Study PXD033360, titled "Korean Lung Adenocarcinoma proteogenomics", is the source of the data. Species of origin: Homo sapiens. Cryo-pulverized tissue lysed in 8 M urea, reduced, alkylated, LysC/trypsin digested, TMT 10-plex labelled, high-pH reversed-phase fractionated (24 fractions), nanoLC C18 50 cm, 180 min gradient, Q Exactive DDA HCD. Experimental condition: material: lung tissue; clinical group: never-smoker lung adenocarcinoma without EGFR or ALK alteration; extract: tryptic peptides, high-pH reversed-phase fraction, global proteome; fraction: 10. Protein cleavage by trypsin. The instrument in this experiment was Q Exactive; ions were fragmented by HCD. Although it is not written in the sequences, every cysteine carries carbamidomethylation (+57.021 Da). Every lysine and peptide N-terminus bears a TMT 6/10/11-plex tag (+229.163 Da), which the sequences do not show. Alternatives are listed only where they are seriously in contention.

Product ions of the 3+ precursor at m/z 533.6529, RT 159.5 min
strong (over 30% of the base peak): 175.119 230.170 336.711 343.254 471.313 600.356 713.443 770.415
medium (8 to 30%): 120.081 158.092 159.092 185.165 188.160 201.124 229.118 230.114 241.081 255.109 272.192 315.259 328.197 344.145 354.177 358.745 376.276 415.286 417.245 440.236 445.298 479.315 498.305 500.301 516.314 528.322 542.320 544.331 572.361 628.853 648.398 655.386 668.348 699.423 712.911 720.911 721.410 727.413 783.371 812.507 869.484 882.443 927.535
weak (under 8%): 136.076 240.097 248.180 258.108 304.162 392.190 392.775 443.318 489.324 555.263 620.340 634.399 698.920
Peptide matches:
1. LQELVDRVLER, near certain
Mass error: +0.9 ppm
Bonds covered: 10 of 10
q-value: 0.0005
Source protein: Activating signal cointegrator 1 complex subunit 1 (ASCC1, Q8N9N2)
Position in protein: 278-288
Order not fixed by the main ion series: none
Assignments: 175.12 y1 | 304.16 y2 | 417.25 y3 | 516.31 y4 | 336.71 y5^2 | 500.30 y8^2 | 628.85 y10^2 | 343.25 b1 | 471.31 b2 | 600.36 b3 | 713.44 b4 | 812.51 b5 | 927.54 b6 | 542.32 b7^2 | 648.40 b9^2 | 158.09 y1-NH3 | 498.31 y4-H2O | 655.39 y5-NH3 | 328.20 y5-NH3^2 | 770.42 y6-NH3 | 869.48 y7-NH3 | 620.34 y10-NH3^2 | 315.26 a1 | 443.32 a2 | 572.36 a3 | 230.11 int. QE-CO | 240.10 int. QE-H2O | 258.11 int. QE | 230.17 whole tag